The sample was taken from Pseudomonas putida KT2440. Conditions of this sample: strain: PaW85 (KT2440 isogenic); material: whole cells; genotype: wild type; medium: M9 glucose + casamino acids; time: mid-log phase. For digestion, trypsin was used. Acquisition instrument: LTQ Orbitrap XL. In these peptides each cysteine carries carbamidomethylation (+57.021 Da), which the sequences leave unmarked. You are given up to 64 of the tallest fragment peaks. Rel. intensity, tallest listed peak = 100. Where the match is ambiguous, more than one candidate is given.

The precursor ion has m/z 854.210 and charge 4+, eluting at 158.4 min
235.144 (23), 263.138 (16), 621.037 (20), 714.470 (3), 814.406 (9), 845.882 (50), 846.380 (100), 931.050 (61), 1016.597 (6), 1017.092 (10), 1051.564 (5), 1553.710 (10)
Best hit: VYLEAHTPLDDQGNPSVVDKHTAVINALLKR (0.60)
Observed mass: 3412.811 Da
Ion assignments: 931.050 -> y17 2+, 235.144 -> a2, 621.037 -> y17 3+, 263.138 -> b2, 1553.710 -> b14, 814.406 -> b7